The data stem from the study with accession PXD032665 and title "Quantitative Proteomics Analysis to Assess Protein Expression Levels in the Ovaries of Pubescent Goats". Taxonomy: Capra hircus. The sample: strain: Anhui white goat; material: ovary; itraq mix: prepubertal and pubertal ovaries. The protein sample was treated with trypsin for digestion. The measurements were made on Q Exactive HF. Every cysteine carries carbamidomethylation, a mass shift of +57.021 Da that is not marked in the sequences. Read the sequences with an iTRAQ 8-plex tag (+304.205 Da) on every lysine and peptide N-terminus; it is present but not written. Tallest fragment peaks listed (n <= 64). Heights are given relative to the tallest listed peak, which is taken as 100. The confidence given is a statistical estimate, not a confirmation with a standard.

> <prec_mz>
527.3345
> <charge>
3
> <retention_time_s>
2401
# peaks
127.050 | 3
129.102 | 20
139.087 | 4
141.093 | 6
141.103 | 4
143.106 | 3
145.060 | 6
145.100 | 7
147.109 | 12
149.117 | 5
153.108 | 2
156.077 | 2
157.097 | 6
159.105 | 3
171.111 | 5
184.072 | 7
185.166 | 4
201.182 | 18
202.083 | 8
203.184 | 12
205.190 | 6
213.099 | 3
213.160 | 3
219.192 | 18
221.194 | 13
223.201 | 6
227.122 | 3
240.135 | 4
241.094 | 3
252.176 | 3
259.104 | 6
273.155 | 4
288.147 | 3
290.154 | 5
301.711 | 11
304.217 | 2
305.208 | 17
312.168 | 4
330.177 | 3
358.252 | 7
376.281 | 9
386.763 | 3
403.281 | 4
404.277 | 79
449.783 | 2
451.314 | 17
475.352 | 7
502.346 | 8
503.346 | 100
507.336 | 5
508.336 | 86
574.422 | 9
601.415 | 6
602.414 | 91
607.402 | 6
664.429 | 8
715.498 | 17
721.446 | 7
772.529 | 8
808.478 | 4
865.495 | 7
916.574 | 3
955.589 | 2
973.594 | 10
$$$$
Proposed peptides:
1) VVVLGSGGVGK	99%
Mods: only the fixed ones
Elemental formula: C57[13C]14H126N18[15N]2O19
Theoretical neutral mass: 1578.9919 Da
Mass error: -6.4 ppm
Backbone bonds with an ion: 10 of 10
Neutral mass: 1578.982 Da
Matched peaks:
  127.050 internal GS-18
  129.102 internal GV-28
  145.060 internal GS
  157.097 internal GV
  171.111 internal LG
  184.072 internal GSG-18
  185.166 internal VL-28
  202.083 internal GSG
  213.160 internal VL
  259.104 internal GSGG
  305.208 intact tag
  376.281 a1
  404.277 b1
  451.314 y1
  475.352 a2
  503.346 b2
  508.336 y2
  574.422 a3
  602.414 b3
  607.402 y3
  664.429 y4
  715.498 b4
  721.446 y5
  808.478 y6
  865.495 y7
  916.574 b7
  955.589 b8-18
  973.594 b8